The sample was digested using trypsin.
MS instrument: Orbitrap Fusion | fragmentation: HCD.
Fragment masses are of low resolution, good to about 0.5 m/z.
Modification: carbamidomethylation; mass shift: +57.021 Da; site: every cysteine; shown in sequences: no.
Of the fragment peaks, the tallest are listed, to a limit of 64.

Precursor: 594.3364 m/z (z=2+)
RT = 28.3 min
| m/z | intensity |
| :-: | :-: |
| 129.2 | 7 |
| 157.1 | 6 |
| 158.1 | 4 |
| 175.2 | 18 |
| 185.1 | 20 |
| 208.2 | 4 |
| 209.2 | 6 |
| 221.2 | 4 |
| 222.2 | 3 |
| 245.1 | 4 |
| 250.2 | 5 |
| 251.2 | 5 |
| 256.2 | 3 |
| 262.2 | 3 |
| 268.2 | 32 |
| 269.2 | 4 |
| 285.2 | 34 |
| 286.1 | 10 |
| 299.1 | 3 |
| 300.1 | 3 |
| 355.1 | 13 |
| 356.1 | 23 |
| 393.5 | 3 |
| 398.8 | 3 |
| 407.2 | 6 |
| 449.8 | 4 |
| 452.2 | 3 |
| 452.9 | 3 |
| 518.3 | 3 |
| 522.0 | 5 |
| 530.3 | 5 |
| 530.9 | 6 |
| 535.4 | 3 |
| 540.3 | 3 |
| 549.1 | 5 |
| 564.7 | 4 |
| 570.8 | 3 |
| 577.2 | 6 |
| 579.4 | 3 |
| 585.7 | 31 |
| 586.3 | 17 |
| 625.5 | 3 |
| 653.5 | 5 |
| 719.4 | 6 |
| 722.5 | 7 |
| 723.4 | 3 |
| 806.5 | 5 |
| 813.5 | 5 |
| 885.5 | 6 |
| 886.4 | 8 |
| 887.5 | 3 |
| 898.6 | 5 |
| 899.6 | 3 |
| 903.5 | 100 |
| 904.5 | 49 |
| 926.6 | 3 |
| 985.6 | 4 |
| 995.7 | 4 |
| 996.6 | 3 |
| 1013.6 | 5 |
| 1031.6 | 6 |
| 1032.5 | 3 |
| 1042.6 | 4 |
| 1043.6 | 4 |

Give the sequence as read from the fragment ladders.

Precursor record: m/z 594.3364 | charge 2+ | neutral mass 1186.658 Da.

y series, C-terminal end first, starting from the mass of water plus a proton (19.018):
y1 175.2: +156.2 = R
y2 262.2: +87.0 = S
y4 535.4: +273.2 = a gap that fits C(+57.02) + L/I, or S + W (order open)
y6 719.4: +184.0 = a gap that fits A + L/I, or P + S (order open)
y7 806.5: +87.1 = S
y8 903.5: +97.0 = P
From: last y ion; to: whole peptide (MH+); difference: 284.2 = a gap that fits F + H, or H + M(+15.99), or K/Q + R (order open)

With a proton (1.007) as the starting point, the b ladder from the N-terminus reads:
b2 285.2: +284.2 = a gap that fits F + H, or H + M(+15.99), or K/Q + R (order open)
b? 540.3: +255.1 = a gap that fits R + V (order open)
b? 653.5: +113.2 = L/I
b? 813.5: +160.0 = C(+57.02)
b? 926.6: +113.1 = L/I
b? 1013.6: +87.0 = S
MH+ less water exceeds the last b ion by 156.1, corresponding to R

The complement of y 719.4 lies 71.0 from b 540.3: A

The steps fix [284.2]PSALCLSR, where a mass stands for residues that they leave open. Any L could be I.

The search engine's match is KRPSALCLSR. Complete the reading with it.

284.2 Da is KR, whose residues add up to 284.196.
Its calculated mass is 1186.660 Da, and the precursor gives 1186.658.

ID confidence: 99%
Annotation: {"y1": 175.2, "y2": 262.2, "y4": 535.4, "y6": 719.4, "y7": 806.5, "y8": 903.5, "y9^2": 530.3, "b2": 285.2, "b5": 540.3, "b6": 653.5, "b7": 813.5, "b8": 926.6, "b9": 1013.6, "y1-H2O": 157.1, "y2-NH3": 245.1, "y4-NH3": 518.3, "y8-H2O": 885.5, "y8-NH3": 886.4, "y9-NH3": 1042.6, "b2-NH3": 268.2, "p-H2O^2": 585.7, "p-NH3^2": 586.3, "y8-NH3+i": 887.5, "y8+i": 904.5}